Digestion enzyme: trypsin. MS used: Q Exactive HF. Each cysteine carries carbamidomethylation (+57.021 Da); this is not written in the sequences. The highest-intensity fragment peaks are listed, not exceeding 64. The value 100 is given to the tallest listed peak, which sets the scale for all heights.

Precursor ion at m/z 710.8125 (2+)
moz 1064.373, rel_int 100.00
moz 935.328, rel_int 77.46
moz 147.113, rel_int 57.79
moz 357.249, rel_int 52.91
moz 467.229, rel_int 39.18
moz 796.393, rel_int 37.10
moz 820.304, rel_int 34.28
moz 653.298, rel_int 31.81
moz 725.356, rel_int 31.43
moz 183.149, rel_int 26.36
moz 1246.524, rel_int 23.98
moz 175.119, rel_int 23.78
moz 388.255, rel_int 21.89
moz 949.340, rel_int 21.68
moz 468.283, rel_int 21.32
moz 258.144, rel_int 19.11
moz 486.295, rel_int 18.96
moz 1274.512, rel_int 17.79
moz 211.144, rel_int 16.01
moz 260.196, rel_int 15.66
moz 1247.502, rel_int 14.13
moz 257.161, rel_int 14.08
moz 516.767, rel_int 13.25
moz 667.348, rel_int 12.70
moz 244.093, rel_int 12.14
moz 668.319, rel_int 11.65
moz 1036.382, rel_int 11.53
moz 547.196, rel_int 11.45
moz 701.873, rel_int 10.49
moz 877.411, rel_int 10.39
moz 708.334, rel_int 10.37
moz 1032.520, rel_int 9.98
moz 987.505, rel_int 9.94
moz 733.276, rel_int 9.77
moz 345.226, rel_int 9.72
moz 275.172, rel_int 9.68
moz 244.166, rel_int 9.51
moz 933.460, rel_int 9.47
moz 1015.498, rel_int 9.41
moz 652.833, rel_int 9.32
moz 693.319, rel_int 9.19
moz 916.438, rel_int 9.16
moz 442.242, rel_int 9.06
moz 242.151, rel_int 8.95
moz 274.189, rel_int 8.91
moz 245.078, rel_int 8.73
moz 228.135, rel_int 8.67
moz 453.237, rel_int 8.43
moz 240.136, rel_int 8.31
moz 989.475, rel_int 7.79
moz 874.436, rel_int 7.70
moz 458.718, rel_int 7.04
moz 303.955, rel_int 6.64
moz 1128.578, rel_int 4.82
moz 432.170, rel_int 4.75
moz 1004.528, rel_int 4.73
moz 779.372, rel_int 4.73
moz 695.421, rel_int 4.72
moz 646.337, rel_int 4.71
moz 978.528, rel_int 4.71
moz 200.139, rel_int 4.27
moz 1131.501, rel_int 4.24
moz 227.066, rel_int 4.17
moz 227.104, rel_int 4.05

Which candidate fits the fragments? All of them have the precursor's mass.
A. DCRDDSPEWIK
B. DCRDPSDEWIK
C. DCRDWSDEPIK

C

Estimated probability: 0.95
Explained peaks:
m/z 147.113: y1
m/z 183.149: internal PI-CO
m/z 211.144: internal PI
m/z 227.066: internal DE-H2O
m/z 227.104: internal EP
m/z 245.078: internal DE
m/z 260.196: y2
m/z 357.249: y3
m/z 432.170: b3
m/z 468.283: y4-H2O
m/z 486.295: y4
m/z 547.196: b4
m/z 653.298: y10²⁺
m/z 733.276: b5
m/z 820.304: b6
m/z 874.436: y7
m/z 935.328: b7
m/z 989.475: y8
m/z 1036.382: a8
m/z 1064.373: b8
m/z 1246.524: a10
m/z 1274.512: b10